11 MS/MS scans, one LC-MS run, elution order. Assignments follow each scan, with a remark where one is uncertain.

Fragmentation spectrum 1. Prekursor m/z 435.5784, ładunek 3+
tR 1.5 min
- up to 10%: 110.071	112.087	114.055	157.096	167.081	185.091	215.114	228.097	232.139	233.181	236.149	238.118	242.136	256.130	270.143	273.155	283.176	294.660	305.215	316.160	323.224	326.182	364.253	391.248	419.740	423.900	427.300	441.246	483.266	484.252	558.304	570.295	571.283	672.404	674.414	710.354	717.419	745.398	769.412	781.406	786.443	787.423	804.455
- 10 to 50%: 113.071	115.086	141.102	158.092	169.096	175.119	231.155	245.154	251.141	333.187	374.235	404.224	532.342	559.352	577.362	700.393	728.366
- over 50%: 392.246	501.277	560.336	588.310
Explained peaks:
- 112.087: Imm-R-NH3
- 141.102: internal-PA-CO
- 157.096: internal-SP-CO
- 158.092: y1-NH3
- 167.081: internal-SP-H2O
- 169.096: internal-PA
- 175.119: y1
- 185.091: internal-SP
- 215.114: y2-NH3
- 232.139: y2
- 238.118: internal-SPA-H2O
- 242.136: y5-H2O++
- 251.141: y5++
- 256.130: internal-SPA
- 270.143: internal-PAT
- 294.660: y6++
- 305.215: cleaved tag
- 316.160: y3-NH3
- 326.182: internal-PAR[+0.9840]
- 333.187: y3
- 364.253: a1
- 392.246: b1
- 404.224: y4
- 483.266: y5-H2O
- 484.252: y5-NH3
- 501.277: y5
- 532.342: a3
- 560.336: b3
- 570.295: y6-H2O
- 571.283: y6-NH3
- 588.310: y6
- 700.393: b4-NH3
- 717.419: b4
- 728.366: y7-NH3
- 745.398: y7
- 786.443: b5-H2O
- 787.423: b5-NH3
- 804.455: b5
Call: [+304.2071]-SPAR[+0.9840]SPATGR, very likely, 90%
Mods: a TMTpro tag on the N-terminus and citrullination on R4
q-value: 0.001

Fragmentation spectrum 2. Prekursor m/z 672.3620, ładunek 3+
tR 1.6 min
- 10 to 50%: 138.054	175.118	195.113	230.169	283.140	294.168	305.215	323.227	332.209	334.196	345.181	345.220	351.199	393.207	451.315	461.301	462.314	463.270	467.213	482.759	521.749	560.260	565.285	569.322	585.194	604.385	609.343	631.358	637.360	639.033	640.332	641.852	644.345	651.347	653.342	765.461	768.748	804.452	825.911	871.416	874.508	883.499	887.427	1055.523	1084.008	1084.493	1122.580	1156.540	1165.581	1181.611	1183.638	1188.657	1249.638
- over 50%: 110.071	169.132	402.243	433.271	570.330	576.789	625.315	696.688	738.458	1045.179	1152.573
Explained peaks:
- 110.071: Imm-H
- 175.118: y1
- 305.215: cleaved tag
- 334.196: b3++
- 402.243: y3
- 433.271: b1
- 570.330: b2
- 576.789: y10++
- 625.315: y11++
- 644.345: y5
- 887.427: y7
- 1055.523: y9
- 1152.573: y10
Call: [+304.2071]-QHPVPPPAQN[+0.9840]QNQVR, likely, 65% / [+304.2071]-QHPVPPPAQNQN[+0.9840]QVR, long shot, 20% / [+304.2071]-QHPVPPPAQ[+0.9840]NQNQVR, long shot, 10%

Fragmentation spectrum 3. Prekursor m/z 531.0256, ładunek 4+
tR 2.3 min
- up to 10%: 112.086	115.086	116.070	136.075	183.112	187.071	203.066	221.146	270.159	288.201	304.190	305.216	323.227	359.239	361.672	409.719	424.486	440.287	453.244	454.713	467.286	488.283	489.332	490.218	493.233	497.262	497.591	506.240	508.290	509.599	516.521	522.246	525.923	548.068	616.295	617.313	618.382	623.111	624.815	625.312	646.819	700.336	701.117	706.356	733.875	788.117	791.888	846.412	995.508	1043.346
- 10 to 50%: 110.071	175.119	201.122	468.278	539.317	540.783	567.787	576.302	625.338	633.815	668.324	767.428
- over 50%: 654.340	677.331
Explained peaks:
- 110.071: Imm-H
- 112.086: Imm-R-NH3
- 136.075: Imm-Y
- 175.119: y1
- 183.112: internal-LS-H2O
- 187.071: internal-AD
- 201.122: internal-LS
- 203.066: internal-SD
- 288.201: y2
- 305.216: cleaved tag
- 359.239: y3
- 440.287: a1
- 468.278: b1
- 488.283: y4
- 539.317: b2
- 540.783: y9++
- 567.787: y10-NH3++
- 576.302: y10++
- 624.815: y11-H2O++
- 625.312: y11-NH3++
- 625.338: y5
- 633.815: y11++
- 654.340: b3
- 668.324: y12-H2O++
- 677.331: y12++
- 733.875: y13++
- 767.428: b4
Call: [+304.2071]-YADLSDAANRNHEALR selected as M+1, near certain, 99%
Mods: a TMTpro tag on the N-terminus
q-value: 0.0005

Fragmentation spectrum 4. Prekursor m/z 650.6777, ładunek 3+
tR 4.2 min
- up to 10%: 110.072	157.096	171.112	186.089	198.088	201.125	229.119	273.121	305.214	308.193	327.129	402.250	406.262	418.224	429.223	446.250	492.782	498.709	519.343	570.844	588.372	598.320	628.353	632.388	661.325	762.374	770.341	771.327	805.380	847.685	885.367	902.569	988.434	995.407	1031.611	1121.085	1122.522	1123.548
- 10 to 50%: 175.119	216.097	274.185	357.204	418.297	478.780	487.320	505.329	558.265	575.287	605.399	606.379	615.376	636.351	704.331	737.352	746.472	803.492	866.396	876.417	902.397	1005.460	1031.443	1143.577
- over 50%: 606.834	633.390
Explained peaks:
- 157.096: internal-GV
- 171.112: internal-IG
- 175.119: y1
- 198.088: internal-SQ-H2O
- 201.125: internal-VE-CO
- 216.097: internal-SQ
- 229.119: internal-VE
- 305.214: cleaved tag
- 418.297: b1
- 429.223: y3-NH3
- 446.250: y3
- 487.320: b2-H2O
- 505.329: b2
- 558.265: y4-NH3
- 575.287: y4
- 605.399: a3
- 615.376: b3-H2O
- 633.390: b3
- 704.331: y5
- 746.472: b4
- 803.492: b5
- 805.380: y6
- 902.397: y7-NH3
- 902.569: b6
- 1031.443: y8-NH3
- 1031.611: b7
Call: [+304.2071]-LSQIGVENTEENR[+0.9840]R, very likely, 90%
Mods: a TMTpro tag on the N-terminus and citrullination on R13
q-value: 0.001

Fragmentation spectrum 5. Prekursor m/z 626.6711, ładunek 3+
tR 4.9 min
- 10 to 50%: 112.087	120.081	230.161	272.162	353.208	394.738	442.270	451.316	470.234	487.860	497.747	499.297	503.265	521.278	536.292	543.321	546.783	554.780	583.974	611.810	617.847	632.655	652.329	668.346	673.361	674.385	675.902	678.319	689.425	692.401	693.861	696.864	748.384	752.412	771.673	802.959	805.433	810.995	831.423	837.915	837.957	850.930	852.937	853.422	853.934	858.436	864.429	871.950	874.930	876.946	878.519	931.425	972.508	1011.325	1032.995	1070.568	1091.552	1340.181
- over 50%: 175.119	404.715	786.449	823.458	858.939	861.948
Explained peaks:
- 112.087: Imm-R-NH3
- 175.119: y1
- 272.162: b2++
- 442.270: b1
- 497.747: y9++
- 503.265: y4
- 543.321: b2
- 546.783: b7++
- 611.810: y11++
- 668.346: y12++
- 673.361: y6
- 752.412: b11++
- 786.449: y7
Call: [+304.2071]-HTLVEADIGIQAER + a sodium ion in place of a proton (+21.982 Da) (site open), very likely, 90%

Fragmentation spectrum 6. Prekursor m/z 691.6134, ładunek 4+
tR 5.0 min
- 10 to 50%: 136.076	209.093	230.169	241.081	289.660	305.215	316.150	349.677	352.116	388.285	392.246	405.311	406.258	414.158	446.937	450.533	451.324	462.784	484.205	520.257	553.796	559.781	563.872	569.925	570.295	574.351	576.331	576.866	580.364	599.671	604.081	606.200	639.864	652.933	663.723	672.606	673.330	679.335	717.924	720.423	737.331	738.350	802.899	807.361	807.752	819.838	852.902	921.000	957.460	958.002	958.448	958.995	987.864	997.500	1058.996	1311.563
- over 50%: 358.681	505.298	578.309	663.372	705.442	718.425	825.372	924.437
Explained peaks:
- 305.215: cleaved tag
- 316.150: internal-SVE
- 392.246: b1
- 451.324: y1
- 578.309: b3
- 580.364: y2
- 738.350: b4
- 807.361: b5-H2O
- 825.372: b5
- 924.437: b6
- 1311.563: b9
Call: [+304.2071]-SADC[+57.0215]SVEEEPWK[+304.2071]REK[+304.2071] selected as M+1, very likely, 90%
Mods: a TMTpro tag on the N-terminus, carbamidomethylation on C4, a TMTpro tag on K12 and a TMTpro tag on K15
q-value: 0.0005

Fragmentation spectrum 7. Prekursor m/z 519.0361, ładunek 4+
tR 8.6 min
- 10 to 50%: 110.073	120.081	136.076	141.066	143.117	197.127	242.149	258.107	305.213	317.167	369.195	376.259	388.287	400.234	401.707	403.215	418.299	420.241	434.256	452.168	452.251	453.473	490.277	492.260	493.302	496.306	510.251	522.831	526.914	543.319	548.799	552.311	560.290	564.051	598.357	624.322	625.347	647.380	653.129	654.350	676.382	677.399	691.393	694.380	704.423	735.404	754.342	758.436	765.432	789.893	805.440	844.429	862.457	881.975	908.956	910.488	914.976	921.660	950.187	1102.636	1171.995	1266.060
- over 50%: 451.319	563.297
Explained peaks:
- 305.213: cleaved tag
- 434.256: b1
- 451.319: y1
- 492.260: y5++
- 548.799: y6++
- 563.297: b2
- 598.357: y2
- 625.347: y8-NH3++
- 676.382: b3
- 844.429: b5-H2O
- 862.457: b5
Call: [+304.2071]-EELEGLIQEQM[+15.9949]K[+304.2071] selected as M+2, near certain, 99%
Mods: a TMTpro tag on the N-terminus, oxidation on M11 and a TMTpro tag on K12
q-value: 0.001

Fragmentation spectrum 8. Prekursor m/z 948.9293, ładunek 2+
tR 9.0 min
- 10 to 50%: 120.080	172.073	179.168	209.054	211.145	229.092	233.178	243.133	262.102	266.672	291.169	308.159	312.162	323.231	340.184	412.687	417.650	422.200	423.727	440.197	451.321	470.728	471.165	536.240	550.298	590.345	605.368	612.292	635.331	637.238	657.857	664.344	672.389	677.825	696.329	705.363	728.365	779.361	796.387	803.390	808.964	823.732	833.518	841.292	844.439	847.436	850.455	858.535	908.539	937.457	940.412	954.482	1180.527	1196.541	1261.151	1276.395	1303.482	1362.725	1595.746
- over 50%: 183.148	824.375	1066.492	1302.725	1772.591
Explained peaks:
- 262.102: y2
- 550.298: b2
- 664.344: b3
- 824.375: b4
- 937.457: b5
- 940.412: precursor-NH3++
- 1066.492: b6
- 1180.527: b7-NH3
Call: [+304.2071]-NMNC[+57.0215]IEMGGNPLEN, likely, 70% / something unlisted, long shot, 30%

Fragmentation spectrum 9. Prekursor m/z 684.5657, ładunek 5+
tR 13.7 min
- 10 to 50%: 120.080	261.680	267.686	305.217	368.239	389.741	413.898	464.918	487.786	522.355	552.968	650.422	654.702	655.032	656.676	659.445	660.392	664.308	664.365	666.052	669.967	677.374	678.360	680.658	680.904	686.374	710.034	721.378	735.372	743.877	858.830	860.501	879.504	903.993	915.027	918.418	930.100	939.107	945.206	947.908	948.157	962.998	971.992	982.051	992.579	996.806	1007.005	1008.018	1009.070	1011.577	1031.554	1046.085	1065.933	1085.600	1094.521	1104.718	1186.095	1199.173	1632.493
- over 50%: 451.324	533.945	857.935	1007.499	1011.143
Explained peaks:
- 261.680: y2++
- 305.217: cleaved tag
- 389.741: y6++
- 451.324: y1
- 522.355: y2
- 650.422: y4
- 677.374: b7-H2O++
- 686.374: b7++
- 735.372: b8-NH3++
- 743.877: b8++
- 857.935: b10++
- 962.998: b12-H2O++
- 971.992: b12++
- 1007.499: b13++
Call: [+304.2071]-SEDSTK[+304.2071]DDIDLDALAAEIEGAGAAK[+304.2071] selected as M+1, very likely, 90%
Mods: a TMTpro tag on the N-terminus, a TMTpro tag on K6 and a TMTpro tag on K25
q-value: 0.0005

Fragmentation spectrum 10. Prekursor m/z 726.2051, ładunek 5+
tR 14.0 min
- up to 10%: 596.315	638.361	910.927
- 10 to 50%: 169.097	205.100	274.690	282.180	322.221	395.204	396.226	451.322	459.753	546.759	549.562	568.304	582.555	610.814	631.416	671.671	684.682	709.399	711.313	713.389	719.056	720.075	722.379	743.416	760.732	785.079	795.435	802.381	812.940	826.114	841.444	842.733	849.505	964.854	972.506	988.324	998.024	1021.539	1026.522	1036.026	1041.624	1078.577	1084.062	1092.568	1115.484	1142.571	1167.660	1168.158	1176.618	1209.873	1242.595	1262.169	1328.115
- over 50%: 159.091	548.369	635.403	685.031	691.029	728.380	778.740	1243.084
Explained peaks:
- 451.322: y1
- 1021.539: y16++
Call: [+304.2071]-EIISAASPTTIPVLDALAQSMITESM[+15.9949]AIK[+304.2071] selected as M+1, toss-up, 45% / [+304.2071]-EIISAASPTTIPVLDALAQSM[+15.9949]ITESMAIK[+304.2071] selected as M+1, long shot, 10% / something unlisted, toss-up, 45%

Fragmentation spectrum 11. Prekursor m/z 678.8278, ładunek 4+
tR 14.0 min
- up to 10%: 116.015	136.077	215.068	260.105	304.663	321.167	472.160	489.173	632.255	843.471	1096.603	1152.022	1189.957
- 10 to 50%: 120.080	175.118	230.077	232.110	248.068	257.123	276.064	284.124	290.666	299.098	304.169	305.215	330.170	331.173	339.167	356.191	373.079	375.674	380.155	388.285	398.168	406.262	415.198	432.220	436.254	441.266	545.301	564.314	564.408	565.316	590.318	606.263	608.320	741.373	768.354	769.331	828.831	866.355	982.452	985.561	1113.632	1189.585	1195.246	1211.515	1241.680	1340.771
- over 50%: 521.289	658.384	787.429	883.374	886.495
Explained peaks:
- 175.118: y1
- 230.077: internal-ND
- 232.110: internal-C[+57.0215]V-CO
- 248.068: internal-SC[+57.0215]
- 257.123: internal-QQ
- 260.105: internal-C[+57.0215]V
- 276.064: internal-C[+57.0215]D
- 305.215: cleaved tag
- 356.191: internal-VQQ
- 406.262: b1
- 415.198: y3-NH3
- 432.220: y3
- 489.173: internal-C[+57.0215]DVN
- 521.289: b2
- 545.301: y4
- 590.318: b3-H2O
- 608.320: b3
- 658.384: y5
- 768.354: b4
- 787.429: y6
- 883.374: b5
- 886.495: y7
- 982.452: b6
- 985.561: y8
- 1096.603: y9-NH3
- 1113.632: y9
- 1211.515: b8
- 1241.680: y10
- 1340.771: y11
Call: [+304.2071]-TDSC[+57.0215]DVNDC[+57.0215]VQQVVELLQER selected as M+1, near certain, 99%
Mods: a TMTpro tag on the N-terminus, carbamidomethylation on C4 and carbamidomethylation on C9
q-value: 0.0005

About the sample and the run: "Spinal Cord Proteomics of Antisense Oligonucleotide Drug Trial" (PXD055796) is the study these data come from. Species of origin: Homo sapiens. Sample conditions: run type: fraction series; material: spinal cord tissue; extract: high-pH reversed-phase peptide fraction; fraction: 58. The protein sample was treated with trypsin for digestion. Spectra were recorded on Orbitrap Astral using HCD fragmentation.